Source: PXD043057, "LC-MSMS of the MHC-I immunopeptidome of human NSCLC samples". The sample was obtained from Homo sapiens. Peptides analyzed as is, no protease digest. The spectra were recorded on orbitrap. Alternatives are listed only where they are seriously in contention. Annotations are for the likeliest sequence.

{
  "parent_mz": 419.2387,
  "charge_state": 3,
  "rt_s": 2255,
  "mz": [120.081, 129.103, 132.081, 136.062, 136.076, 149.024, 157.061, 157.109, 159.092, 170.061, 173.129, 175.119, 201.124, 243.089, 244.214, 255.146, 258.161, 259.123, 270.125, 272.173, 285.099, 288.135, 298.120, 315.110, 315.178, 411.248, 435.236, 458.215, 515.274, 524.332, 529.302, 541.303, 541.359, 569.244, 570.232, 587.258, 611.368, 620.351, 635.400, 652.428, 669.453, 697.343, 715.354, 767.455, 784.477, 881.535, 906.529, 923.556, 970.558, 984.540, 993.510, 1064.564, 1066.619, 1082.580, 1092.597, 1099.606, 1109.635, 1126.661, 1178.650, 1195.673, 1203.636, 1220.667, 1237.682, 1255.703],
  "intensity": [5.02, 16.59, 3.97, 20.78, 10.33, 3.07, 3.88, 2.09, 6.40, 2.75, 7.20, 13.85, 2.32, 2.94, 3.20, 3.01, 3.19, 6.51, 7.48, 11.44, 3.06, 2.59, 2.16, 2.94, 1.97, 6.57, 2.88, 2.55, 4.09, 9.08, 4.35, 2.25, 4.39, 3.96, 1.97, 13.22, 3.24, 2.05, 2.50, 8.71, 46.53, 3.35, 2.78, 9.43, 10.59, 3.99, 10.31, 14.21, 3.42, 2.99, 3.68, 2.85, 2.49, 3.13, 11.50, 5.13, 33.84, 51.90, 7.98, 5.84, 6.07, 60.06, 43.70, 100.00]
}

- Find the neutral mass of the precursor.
  Multiplying (m/z − 1.00728) by 3 gives a neutral mass of 1254.694 Da.

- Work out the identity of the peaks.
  [(175.119, "y1 +R"), (272.173, "y2 +P"), (541.359, "y4 +LR"), (669.453, "y5 +K"), (784.477, "y6 +D"), (1126.661, "y8 +WR"), (587.258, "b4"), (715.354, "b5 +K"), (984.540, "b7 +LR"), (541.303, "b8^2+ +P"), (157.109, "y1-H2O"), (255.146, "y2-NH3"), (411.248, "y3-NH3"), (524.332, "y4-NH3"), (652.428, "y5-NH3"), (767.455, "y6-NH3"), (923.556, "y7-NH3"), (1109.635, "y8-NH3"), (298.120, "b2-H2O"), (569.244, "b4-H2O"), (570.232, "b4-NH3"), (697.343, "b5-H2O"), (1064.564, "b8-NH3"), (288.135, "a2"), (1255.703, "precursor"), (458.215, "int. WRD"), (159.092, "Imm-W")]

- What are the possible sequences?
  EWRDKLRPR
Match confidence: 0.99